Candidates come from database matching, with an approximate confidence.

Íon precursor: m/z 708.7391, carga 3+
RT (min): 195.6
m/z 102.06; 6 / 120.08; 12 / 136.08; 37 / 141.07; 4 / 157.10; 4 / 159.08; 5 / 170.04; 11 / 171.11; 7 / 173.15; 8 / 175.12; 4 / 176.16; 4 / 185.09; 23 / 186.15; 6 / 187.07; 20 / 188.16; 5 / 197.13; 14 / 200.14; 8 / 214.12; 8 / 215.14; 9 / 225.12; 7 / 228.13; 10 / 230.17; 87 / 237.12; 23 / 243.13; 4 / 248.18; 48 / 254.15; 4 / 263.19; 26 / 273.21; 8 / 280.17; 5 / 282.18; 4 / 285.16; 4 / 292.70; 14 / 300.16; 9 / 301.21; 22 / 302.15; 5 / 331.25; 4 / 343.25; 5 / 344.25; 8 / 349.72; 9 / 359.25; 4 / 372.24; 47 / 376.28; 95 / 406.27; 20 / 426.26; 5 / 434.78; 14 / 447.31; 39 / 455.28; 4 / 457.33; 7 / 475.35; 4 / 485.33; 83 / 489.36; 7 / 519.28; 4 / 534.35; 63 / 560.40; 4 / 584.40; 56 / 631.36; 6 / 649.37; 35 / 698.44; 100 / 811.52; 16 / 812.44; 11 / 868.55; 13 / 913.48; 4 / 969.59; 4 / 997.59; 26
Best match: (tmt)-AALVNLGELTTYDSAK(tmt)
Estimated confidence: 99%
Mods: a TMT 6/10/11-plex tag on the N-terminus and a TMT 6/10/11-plex tag on K16
Precursor mass error: +3.5 ppm
Explained intensity: 75%
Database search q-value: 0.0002
Observed mass: 2123.195 Da
Order not fixed by the main ion series: L9-T10
Peak labels:
m/z 102.06; 6 <immonium E> / 120.08; 12 <?> / 136.08; 37 <immonium Y> / 141.07; 4 <int SA-H2O> / 157.10; 4 <?> / 159.08; 5 <int SA> / 170.04; 11 <?> / 171.11; 7 <int LG> / 173.15; 8 <?> / 175.12; 4 <?> / 176.16; 4 <?> / 185.09; 23 <?> / 186.15; 6 <?> / 187.07; 20 <int GE> / 188.16; 5 <?> / 197.13; 14 <int LT-H2O> / 200.14; 8 <int NL-CO> / 214.12; 8 <int VN> / 215.14; 9 <int LT> / 225.12; 7 <int EL-H2O> / 228.13; 10 <int NL> / 230.17; 87 <tag ion> / 237.12; 23 <?> / 243.13; 4 <int EL> / 248.18; 48 <?> / 254.15; 4 <?> / 263.19; 26 <?> / 273.21; 8 <a1> / 280.17; 5 <?> / 282.18; 4 <?> / 285.16; 4 <int NLG> / 292.70; 14 <?> / 300.16; 9 <int LGE> / 301.21; 22 <b1> / 302.15; 5 <?> / 331.25; 4 <?> / 343.25; 5 <?> / 344.25; 8 <a2> / 349.72; 9 <?> / 359.25; 4 <y1-NH3> / 372.24; 47 <b2> / 376.28; 95 <y1> / 406.27; 20 <?> / 426.26; 5 <?> / 434.78; 14 <?> / 447.31; 39 <y2> / 455.28; 4 <?> / 457.33; 7 <a3> / 475.35; 4 <?> / 485.33; 83 <b3> / 489.36; 7 <?> / 519.28; 4 <?> / 534.35; 63 <y3> / 560.40; 4 <?> / 584.40; 56 <b4> / 631.36; 6 <y4-H2O> / 649.37; 35 <y4> / 698.44; 100 <b5> / 811.52; 16 <b6> / 812.44; 11 <y5> / 868.55; 13 <b7> / 913.48; 4 <y6> / 969.59; 4 <a8> / 997.59; 26 <b8>

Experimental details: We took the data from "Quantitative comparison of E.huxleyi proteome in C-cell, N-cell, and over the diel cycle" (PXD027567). The sample analysed here came from Emiliania huxleyi. Digestion: trypsin. Acquisition: HCD on Q Exactive HF.